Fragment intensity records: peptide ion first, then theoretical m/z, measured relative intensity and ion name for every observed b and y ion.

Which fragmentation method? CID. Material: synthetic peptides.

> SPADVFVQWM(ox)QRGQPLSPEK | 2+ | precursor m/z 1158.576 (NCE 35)
371.156	3	b(4)
373.208	26	y(3)
460.240	25	y(4)
470.225	6	b(5)
570.312	1	y(10)(2+)
573.324	3	y(5)
617.293	6	b(6)
643.830	1	y(11)(2+)
670.377	100	y(6)
716.361	10	b(7)
731.351	1	b(12)(2+)
736.869	4	y(12)(2+)
759.862	2	b(13)(2+)
798.436	4	y(7)
844.420	13	b(8)
850.433	5	y(14)(2+)
855.457	17	y(8)
872.417	2	b(15)(2+)
923.967	17	y(15)(2+)
928.959	7	b(16)(2+)
972.475	8	b(17)(2+)
973.501	81	y(16)(2+)
1011.558	15	y(9)
1021.002	1	b(18)(2+)
1030.499	22	b(9)
1031.015	22	y(17)(2+)
1066.533	24	y(18)(2+)
1085.523	22	b(19)(2+)
1139.617	10	y(10)
1177.535	3	b(10)
1286.652	14	y(11)
1305.593	2	b(11)
1461.694	11	b(12)
1472.731	22	y(12)
1518.716	7	b(13)
1600.790	15	y(13)
1646.774	73	b(14)
1699.858	6	y(14)
1846.927	3	y(15)
1856.911	23	b(16)
1943.943	22	b(17)
1945.995	9	y(16)

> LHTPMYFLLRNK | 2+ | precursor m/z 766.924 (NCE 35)
251.150	23	b(2)
261.156	1	y(2)
352.198	23	b(3)
372.181	3	b(6)(2+)
417.257	5	y(3)
449.251	1	b(4)
477.282	1	y(7)(2+)
502.257	1	b(8)(2+)
530.341	4	y(4)
542.802	1	y(8)(2+)
580.291	2	b(5)
591.329	6	y(9)(2+)
636.850	5	b(10)(2+)
641.852	26	y(10)(2+)
643.425	6	y(5)
693.871	31	b(11)(2+)
710.382	17	y(11)(2+)
743.354	5	b(6)
790.493	5	y(6)
890.423	2	b(7)
953.557	5	y(7)
1003.507	2	b(8)
1084.597	3	y(8)
1116.591	3	b(9)
1181.650	100	y(9)
1272.692	5	b(10)
1282.698	35	y(10)
1386.735	2	b(11)

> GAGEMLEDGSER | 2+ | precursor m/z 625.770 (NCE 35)
175.119	1	y(1)
186.087	2	b(3)
304.162	5	y(2)
315.130	11	b(4)
391.194	7	y(3)
403.188	3	y(7)(2+)
446.170	18	b(5)
448.215	27	y(4)
468.708	6	y(8)(2+)
533.229	4	y(9)(2+)
559.254	37	b(6)
561.740	32	y(10)(2+)
563.242	53	y(5)
597.259	13	y(11)(2+)
688.297	21	b(7)
692.285	100	y(6)
803.324	14	b(8)
805.369	72	y(7)
860.345	9	b(9)
936.409	62	y(8)
947.378	3	b(10)
1065.452	1	y(9)
1076.420	4	b(11)
1122.473	7	y(10)

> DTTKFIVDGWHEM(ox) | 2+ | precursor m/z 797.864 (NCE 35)
295.096	4	y(2)
318.130	3	b(3)
403.226	4	b(7)(2+)
432.155	26	y(3)
445.179	2	y(7)(2+)
446.225	10	b(4)
460.740	3	b(8)(2+)
489.251	3	b(9)(2+)
575.255	16	y(9)(2+)
582.290	5	b(10)(2+)
593.293	28	b(5)
618.234	13	y(4)
639.303	23	y(10)(2+)
650.820	17	b(11)(2+)
675.255	100	y(5)
689.827	20	y(11)(2+)
706.377	68	b(6)
715.341	60	b(12)(2+)
740.350	88	y(12)(2+)
790.282	37	y(6)
805.445	17	b(7)
889.351	77	y(7)
920.472	57	b(8)
977.494	6	b(9)
1002.435	65	y(8)
1149.503	79	y(9)
1163.573	19	b(10)
1277.598	4	y(10)
1300.632	15	b(11)
1378.646	1	y(11)
1429.675	3	b(12)

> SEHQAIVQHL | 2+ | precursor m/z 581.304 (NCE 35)
217.082	1	b(2)
269.161	21	y(2)
277.122	1	b(5)(2+)
354.141	13	b(3)
383.198	1	b(7)(2+)
397.219	7	y(3)
404.737	1	y(7)(2+)
447.227	1	b(8)(2+)
473.267	100	y(8)(2+)
482.199	17	b(4)
496.288	34	y(4)
515.757	44	b(9)(2+)
553.237	22	b(5)
609.372	14	y(5)
666.321	32	b(6)
680.409	29	y(6)
765.389	17	b(7)
808.468	18	y(7)
893.448	23	b(8)
945.526	4	y(8)
1030.506	1	b(9)

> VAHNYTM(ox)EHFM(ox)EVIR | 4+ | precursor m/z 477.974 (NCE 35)
144.605	1	y(2)(2+)
171.113	3	b(2)
175.119	3	y(1)
194.139	1	y(3)(2+)
211.611	1	b(4)(2+)
258.661	1	y(4)(2+)
288.203	28	y(2)
293.143	5	b(5)(2+)
308.172	5	b(3)
316.497	1	y(7)(3+)
332.178	2	y(5)(2+)
343.666	9	b(6)(2+)
359.511	1	y(8)(3+)
367.159	1	b(9)(3+)
387.271	9	y(3)
405.713	12	y(6)(2+)
408.523	13	y(9)(3+)
416.182	6	b(10)(3+)
417.184	5	b(7)(2+)
422.215	3	b(4)
442.206	15	y(10)(3+)
465.194	12	b(11)(3+)
474.242	1	y(7)(2+)
481.705	1	b(8)(2+)
496.560	5	y(11)(3+)
508.208	6	b(12)(3+)
516.314	10	y(4)
534.574	2	y(12)(3+)
538.763	23	y(8)(2+)
541.231	6	b(13)(3+)
550.235	5	b(9)(2+)
578.925	1	b(14)(3+)
580.261	23	y(13)(3+)
585.278	6	b(5)
603.940	79	y(14)(3+)
612.281	100	y(9)(2+)
623.769	6	b(10)(2+)
662.805	38	y(10)(2+)
663.349	38	y(5)
686.326	2	b(6)
697.287	7	b(11)(2+)
744.336	5	y(11)(2+)
761.808	25	b(12)(2+)
801.358	5	y(12)(2+)
810.418	3	y(6)
811.342	1	b(13)(2+)
833.361	1	b(7)
947.477	1	y(7)
962.404	1	b(8)
1076.519	1	y(8)

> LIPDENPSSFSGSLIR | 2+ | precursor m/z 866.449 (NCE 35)
288.203	1	y(2)
324.228	1	b(3)
401.287	1	y(3)
439.255	1	b(4)
477.256	1	y(9)(2+)
488.319	1	y(4)
525.783	1	y(10)(2+)
545.341	1	y(5)
568.298	1	b(5)
632.373	2	y(6)
647.325	1	y(12)(2+)
682.341	1	b(6)
704.839	1	y(13)(2+)
753.365	100	y(14)(2+)
779.393	1	b(7)
779.441	1	y(7)
809.907	1	y(15)(2+)
866.473	1	y(8)
953.457	1	b(9)
953.505	1	y(9)
1050.558	7	y(10)
1100.526	1	b(10)
1164.601	2	y(11)
1187.558	1	b(11)
1244.579	1	b(12)
1293.643	1	y(12)
1331.611	1	b(13)
1408.670	1	y(13)
1444.695	1	b(14)
1505.723	3	y(14)
1557.780	1	b(15)

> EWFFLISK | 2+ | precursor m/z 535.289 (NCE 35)
234.145	52	y(2)
304.194	1	y(5)(2+)
316.129	4	b(2)
347.229	80	y(3)
377.729	14	y(6)(2+)
460.313	100	y(4)
463.198	1	b(3)
470.768	1	y(7)(2+)
607.381	66	y(5)
610.266	1	b(4)
723.350	1	b(5)
754.450	50	y(6)
836.434	2	b(6)
923.466	1	b(7)
940.529	1	y(7)

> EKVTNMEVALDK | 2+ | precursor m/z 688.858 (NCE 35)
258.145	8	b(2)
262.140	12	y(2)
352.176	1	b(6)(2+)
357.213	33	b(3)
375.224	13	y(3)
403.210	1	y(7)(2+)
446.261	36	y(4)
458.261	6	b(4)
460.231	2	y(8)(2+)
466.231	3	b(8)(2+)
501.750	3	b(9)(2+)
545.329	27	y(5)
558.292	4	b(10)(2+)
560.289	6	y(10)(2+)
572.304	6	b(5)
624.337	30	y(11)(2+)
674.372	39	y(6)
703.344	4	b(6)
805.412	40	y(7)
832.387	8	b(7)
919.455	36	y(8)
931.455	8	b(8)
1002.492	6	b(9)
1020.503	100	y(9)
1115.577	12	b(10)
1119.571	90	y(10)
1230.604	26	b(11)
1247.666	1	y(11)

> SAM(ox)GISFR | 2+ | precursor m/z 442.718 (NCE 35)
159.076	4	b(2)
175.119	1	y(1)
290.166	1	y(5)(2+)
306.112	4	b(3)
322.187	7	y(2)
363.684	100	y(6)(2+)
399.202	6	y(7)(2+)
409.219	45	y(3)
476.217	16	b(5)
522.303	7	y(4)
563.249	2	b(6)
579.325	48	y(5)
710.318	1	b(7)
726.360	20	y(6)
797.397	1	y(7)

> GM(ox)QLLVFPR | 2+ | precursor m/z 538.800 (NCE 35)
175.119	3	y(1)
205.064	5	b(2)
272.172	28	y(2)
316.200	1	y(5)(2+)
333.123	4	b(3)
419.240	100	y(3)
436.771	9	y(7)(2+)
446.207	22	b(4)
510.289	27	y(8)(2+)
518.309	35	y(4)
559.291	23	b(5)
631.393	33	y(5)
658.359	84	b(6)
744.477	11	y(6)
805.428	30	b(7)
872.535	19	y(7)
902.480	3	b(8)
1019.571	1	y(8)

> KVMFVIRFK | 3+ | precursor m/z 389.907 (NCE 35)
147.113	2	y(1)
180.109	1	b(3)(2+)
228.171	1	b(2)
282.187	5	y(4)(2+)
294.181	2	y(2)
303.178	1	b(5)(2+)
331.721	3	y(5)(2+)
359.211	1	b(3)
405.255	8	y(6)(2+)
437.770	1	b(7)(2+)
450.282	8	y(3)
470.775	39	y(7)(2+)
506.280	6	b(4)
520.310	100	y(8)(2+)
563.366	18	y(4)
605.348	2	b(5)
662.435	7	y(5)
718.432	1	b(6)
809.503	6	y(6)
874.533	1	b(7)
940.544	1	y(7)

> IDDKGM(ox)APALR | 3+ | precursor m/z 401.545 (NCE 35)
175.119	1	y(1)
228.650	12	y(4)(2+)
229.118	12	b(2)
236.624	1	b(4)(2+)
264.169	1	y(5)(2+)
265.134	1	b(5)(2+)
288.203	1	y(2)
337.686	1	y(6)(2+)
338.652	1	b(6)(2+)
344.145	1	b(3)
359.240	2	y(3)
366.197	1	y(7)(2+)
374.171	6	b(7)(2+)
422.697	1	b(8)(2+)
430.245	1	y(8)(2+)
456.293	10	y(4)
458.216	1	b(9)(2+)
472.240	1	b(4)
487.758	32	y(9)(2+)
514.758	1	b(10)(2+)
527.330	1	y(5)
529.262	1	b(5)
545.271	100	y(10)(2+)
674.365	1	y(6)
676.297	1	b(6)
731.387	1	y(7)
747.334	1	b(7)
915.424	1	b(9)